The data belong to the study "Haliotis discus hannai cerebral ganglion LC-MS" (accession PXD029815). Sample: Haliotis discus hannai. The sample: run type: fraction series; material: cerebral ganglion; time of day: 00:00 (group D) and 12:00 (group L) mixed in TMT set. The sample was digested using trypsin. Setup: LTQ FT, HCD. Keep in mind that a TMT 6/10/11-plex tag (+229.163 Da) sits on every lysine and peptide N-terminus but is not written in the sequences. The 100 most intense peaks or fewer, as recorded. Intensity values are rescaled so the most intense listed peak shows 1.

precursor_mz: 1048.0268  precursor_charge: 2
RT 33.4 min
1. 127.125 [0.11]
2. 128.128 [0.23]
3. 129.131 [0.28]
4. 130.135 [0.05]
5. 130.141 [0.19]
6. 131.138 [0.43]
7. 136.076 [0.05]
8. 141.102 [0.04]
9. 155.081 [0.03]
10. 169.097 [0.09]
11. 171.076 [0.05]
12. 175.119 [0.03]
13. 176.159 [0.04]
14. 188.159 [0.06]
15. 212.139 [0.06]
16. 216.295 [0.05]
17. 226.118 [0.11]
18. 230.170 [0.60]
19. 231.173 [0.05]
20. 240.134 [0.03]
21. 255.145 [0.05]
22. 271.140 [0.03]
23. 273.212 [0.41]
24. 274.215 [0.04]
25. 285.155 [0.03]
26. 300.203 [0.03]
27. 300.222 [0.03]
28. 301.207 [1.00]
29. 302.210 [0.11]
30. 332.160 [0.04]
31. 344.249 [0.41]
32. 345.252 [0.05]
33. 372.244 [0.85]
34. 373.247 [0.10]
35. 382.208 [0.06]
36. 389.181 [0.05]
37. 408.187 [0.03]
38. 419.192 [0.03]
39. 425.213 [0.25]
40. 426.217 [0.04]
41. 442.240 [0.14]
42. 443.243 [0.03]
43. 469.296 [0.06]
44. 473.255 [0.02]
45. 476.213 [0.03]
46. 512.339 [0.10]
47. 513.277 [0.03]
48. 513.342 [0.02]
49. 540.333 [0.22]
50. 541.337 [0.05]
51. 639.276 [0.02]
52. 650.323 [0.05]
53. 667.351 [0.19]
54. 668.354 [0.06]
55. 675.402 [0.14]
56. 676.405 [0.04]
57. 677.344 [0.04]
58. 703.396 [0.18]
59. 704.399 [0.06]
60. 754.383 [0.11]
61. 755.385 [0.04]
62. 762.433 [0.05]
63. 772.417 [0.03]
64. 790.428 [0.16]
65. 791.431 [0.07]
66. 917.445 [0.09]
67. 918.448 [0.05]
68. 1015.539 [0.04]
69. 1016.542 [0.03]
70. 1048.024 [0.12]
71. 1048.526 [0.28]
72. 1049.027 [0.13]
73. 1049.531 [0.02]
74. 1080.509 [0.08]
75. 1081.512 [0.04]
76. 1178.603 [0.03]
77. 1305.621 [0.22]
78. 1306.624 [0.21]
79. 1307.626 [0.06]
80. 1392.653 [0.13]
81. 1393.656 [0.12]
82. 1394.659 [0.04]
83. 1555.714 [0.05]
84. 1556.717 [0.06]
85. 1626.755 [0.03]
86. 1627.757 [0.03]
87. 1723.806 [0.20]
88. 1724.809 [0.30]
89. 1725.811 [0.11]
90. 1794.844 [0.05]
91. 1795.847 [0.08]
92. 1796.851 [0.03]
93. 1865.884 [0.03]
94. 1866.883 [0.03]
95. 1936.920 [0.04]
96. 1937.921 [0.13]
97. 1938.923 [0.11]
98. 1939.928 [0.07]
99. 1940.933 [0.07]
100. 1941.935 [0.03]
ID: AAPAYSPQYYSPGAP[Oxidation]GPR [75%] / another sequence or form [25%]
Fragment assignments: 175.119 [y1] | 442.240 [y4] | 513.277 [y5] | 667.351 [y7] | 754.383 [y8] | 917.445 [y9] | 1080.509 [y10] | 1305.621 [y12] | 1392.653 [y13] | 1555.714 [y14] | 1626.755 [y15] | 1723.806 [y16] | 1794.844 [y17] | 301.207 [b1] | 372.244 [b2] | 469.296 [b3] | 540.333 [b4] | 703.396 [b5] | 790.428 [b6] | 1015.539 [b8] | 1178.603 [b9] | 255.145 [y2-17] | 425.213 [y4-17] | 650.323 [y7-17] | 772.417 [b6-18] | 273.212 [a1] | 344.249 [a2] | 512.339 [a4] | 675.402 [a5] | 762.433 [a6] | 1048.024 [precursor^2+] | 141.102 [internal-AP-28] | 155.081 [internal-PG] | 169.097 [internal-AP] | 171.076 [internal-P[Oxidation]G] | 226.118 [internal-PQ] | 240.134 [internal-APA] | 332.160 [internal-PAY] | 389.181 [internal-PQY] | 419.192 [internal-PAYS] | 476.213 [internal-YSPQ] | 639.276 [internal-PQYYS] | 136.076 [Imm-Y] | 230.170 [whole tag] | 127.125 [reporter ion] | 128.128 [reporter ion] | 129.131 [reporter ion] | 130.135 [reporter ion] | 130.141 [reporter ion] | 131.138 [reporter ion] | 231.173 [whole tag iso1] | 274.215 [a1 iso1] | 302.210 [b1 iso1] | 345.252 [a2 iso1] | 373.247 [b2 iso1] | 426.217 [y4-17 iso1] | 443.243 [y4 iso1] | 513.342 [a4 iso1] | 541.337 [b4 iso1] | 668.354 [y7 iso1] | 676.405 [a5 iso1] | 704.399 [b5 iso1] | 755.385 [y8 iso1] | 791.431 [b6 iso1] | 918.448 [y9 iso1] | 1016.542 [b8 iso1] | 1048.526 [precursor^2+ iso1] | 1049.027 [precursor^2+ iso2] | 1049.531 [precursor^2+ iso3] | 1081.512 [y10 iso1] | 1306.624 [y12 iso1] | 1307.626 [y12 iso2] | 1393.656 [y13 iso1] | 1394.659 [y13 iso2] | 1556.717 [y14 iso1] | 1627.757 [y15 iso1] | 1724.809 [y16 iso1] | 1725.811 [y16 iso2] | 1795.847 [y17 iso1] | 1796.851 [y17 iso2]